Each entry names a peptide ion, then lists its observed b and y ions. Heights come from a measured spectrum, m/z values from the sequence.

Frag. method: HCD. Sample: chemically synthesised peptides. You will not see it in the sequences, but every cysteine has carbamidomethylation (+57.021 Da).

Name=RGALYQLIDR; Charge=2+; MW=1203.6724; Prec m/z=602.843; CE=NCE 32
|ProductMz|relative abundance|label|
|---|---|---|
|175.119|999|y1|
|214.130|20|b2|
|281.161|10|b5++|
|285.167|20|b3|
|290.146|50|y2|
|345.190|90|b6++|
|398.251|60|b4|
|401.732|30|b7++|
|403.230|40|y3|
|516.314|40|y4|
|561.314|90|b5|
|644.373|60|y5|
|689.373|240|b6|
|802.457|230|b7|
|807.436|90|y6|
|915.541|120|b8|
|920.520|40|y7|
|991.557|50|y8|
|1030.568|709|b9|
|1048.579|310|y9|
//

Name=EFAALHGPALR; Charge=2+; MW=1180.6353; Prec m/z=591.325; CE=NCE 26
|ProductMz|relative abundance|label|
|---|---|---|
|175.119|150|y1|
|277.118|140|b2|
|288.203|20|y2|
|325.690|270|y6++|
|348.155|210|b3|
|382.232|100|y7++|
|417.751|220|y8++|
|419.193|270|b4|
|453.269|380|y9++|
|456.293|180|y4|
|513.314|839|y5|
|526.804|190|y10++|
|532.277|120|b5|
|650.373|999|y6|
|669.336|230|b6|
|726.357|70|b7|
|763.457|330|y7|
|834.494|200|y8|
|894.447|10|b9|
|905.532|190|y9|
|1007.531|40|b10|
//

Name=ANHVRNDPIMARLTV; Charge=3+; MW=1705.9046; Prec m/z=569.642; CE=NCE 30
|ProductMz|relative abundance|label|
|---|---|---|
|110.071|40|H immonium|
|118.086|20|y1|
|186.087|40|b2|
|219.134|10|y2|
|289.662|20|b5++|
|323.146|80|b3|
|345.702|20|y6++|
|346.683|20|b6++|
|404.196|999|b7++|
|422.215|10|b4|
|450.770|80|y8++|
|452.723|260|b8++|
|488.319|10|y4|
|508.284|110|y9++|
|509.265|120|b9++|
|559.356|130|y5|
|574.785|30|b10++|
|643.356|100|y11++|
|690.397|390|y6|
|692.890|180|y12++|
|761.420|200|y13++|
|795.420|20|b14++|
|803.481|60|y7|
|807.386|90|b7|
|818.441|10|y14++|
|900.534|569|y8|
|904.438|20|b8|
//

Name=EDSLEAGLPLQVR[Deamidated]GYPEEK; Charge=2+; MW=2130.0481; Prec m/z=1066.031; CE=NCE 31
|ProductMz|relative abundance|label|
|---|---|---|
|147.113|60|y1|
|276.155|160|y2|
|332.109|140|b3|
|445.193|70|b4|
|502.251|959|y4|
|574.235|50|b5|
|645.273|60|b6|
|658.846|70|y11++|
|665.314|80|y5|
|702.294|200|b7|
|722.336|849|y6|
|815.378|160|b8|
|879.421|140|y7|
|1316.684|999|y11|
|1486.790|60|y13|
|1557.827|60|y14|
//

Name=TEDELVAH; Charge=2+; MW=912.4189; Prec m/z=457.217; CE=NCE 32
|ProductMz|relative abundance|label|
|---|---|---|
|156.077|999|y1|
|227.114|939|y2|
|231.098|380|b2|
|326.182|310|y3|
|346.124|110|b3|
|439.266|170|y4|
|475.167|30|b4|
|568.309|120|y5|
|683.336|410|y6|
|812.378|80|y7|
//

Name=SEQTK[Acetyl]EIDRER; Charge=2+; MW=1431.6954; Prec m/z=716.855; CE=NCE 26
|ProductMz|relative abundance|label|
|---|---|---|
|175.119|400|y1|
|217.082|50|b2|
|304.162|70|y2|
|345.140|120|b3|
|446.188|40|b4|
|460.263|999|y3|
|544.788|60|y8++|
|608.818|609|y9++|
|616.294|70|b5|
|688.374|60|y5|
|745.336|180|b6|
|973.447|280|b8|
|1258.591|400|b10|
//